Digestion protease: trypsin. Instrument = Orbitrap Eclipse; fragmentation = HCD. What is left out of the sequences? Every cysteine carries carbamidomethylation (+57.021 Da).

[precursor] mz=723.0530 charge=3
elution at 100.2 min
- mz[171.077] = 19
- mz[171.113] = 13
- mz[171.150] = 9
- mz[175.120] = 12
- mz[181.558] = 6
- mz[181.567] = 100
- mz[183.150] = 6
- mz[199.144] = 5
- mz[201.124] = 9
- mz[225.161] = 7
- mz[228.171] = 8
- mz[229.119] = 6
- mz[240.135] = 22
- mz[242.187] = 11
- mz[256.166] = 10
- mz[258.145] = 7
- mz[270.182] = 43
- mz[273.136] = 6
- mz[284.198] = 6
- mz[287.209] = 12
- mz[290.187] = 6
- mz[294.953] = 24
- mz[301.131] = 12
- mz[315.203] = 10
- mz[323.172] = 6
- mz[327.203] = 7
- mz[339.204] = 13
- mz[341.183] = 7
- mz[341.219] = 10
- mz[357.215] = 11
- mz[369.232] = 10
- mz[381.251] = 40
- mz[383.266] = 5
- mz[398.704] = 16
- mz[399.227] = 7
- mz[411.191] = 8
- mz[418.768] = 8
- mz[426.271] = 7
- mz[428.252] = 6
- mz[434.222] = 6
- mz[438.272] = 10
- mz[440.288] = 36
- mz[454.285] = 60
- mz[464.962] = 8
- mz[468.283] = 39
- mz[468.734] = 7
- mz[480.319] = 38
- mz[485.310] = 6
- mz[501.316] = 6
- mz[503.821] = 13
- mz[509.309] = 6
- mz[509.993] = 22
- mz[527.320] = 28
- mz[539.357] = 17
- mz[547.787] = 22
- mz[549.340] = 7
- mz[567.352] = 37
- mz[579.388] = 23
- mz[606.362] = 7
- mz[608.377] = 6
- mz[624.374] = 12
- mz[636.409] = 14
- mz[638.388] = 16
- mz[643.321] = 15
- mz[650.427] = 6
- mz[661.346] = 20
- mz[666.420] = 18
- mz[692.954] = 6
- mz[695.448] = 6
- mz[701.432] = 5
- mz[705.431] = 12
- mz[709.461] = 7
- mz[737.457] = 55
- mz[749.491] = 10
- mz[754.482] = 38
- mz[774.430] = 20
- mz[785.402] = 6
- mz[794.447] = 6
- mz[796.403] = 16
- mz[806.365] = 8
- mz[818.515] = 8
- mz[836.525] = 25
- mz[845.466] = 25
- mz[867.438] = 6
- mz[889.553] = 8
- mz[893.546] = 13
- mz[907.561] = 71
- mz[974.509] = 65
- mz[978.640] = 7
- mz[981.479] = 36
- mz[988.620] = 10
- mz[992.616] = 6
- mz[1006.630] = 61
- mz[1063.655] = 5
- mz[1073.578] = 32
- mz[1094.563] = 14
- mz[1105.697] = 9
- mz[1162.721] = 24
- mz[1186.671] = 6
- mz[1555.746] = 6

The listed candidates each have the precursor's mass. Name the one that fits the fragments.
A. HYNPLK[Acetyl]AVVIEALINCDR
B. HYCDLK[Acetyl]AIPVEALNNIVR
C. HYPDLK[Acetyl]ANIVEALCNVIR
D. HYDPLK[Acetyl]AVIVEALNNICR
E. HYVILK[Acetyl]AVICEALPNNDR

It is C, HYPDLK[Acetyl]ANIVEALCNVIR. Matching b and y ions: 2 for A, 3 for B, 16 for C, 6 for D and 2 for E.

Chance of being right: 0.99
Marked peaks: 175.120 (y1) | 273.136 (a2) | 301.131 (b2) | 398.704 (b6 2+) | 434.222 (b7 2+) | 501.316 (y4) | 547.787 (b9 2+) | 661.346 (y5) | 774.430 (y6) | 796.403 (b6) | 845.466 (y7) | 867.438 (b7) | 974.509 (y8) | 981.479 (b8) | 1073.578 (y9) | 1094.563 (b9) | 1186.671 (y10)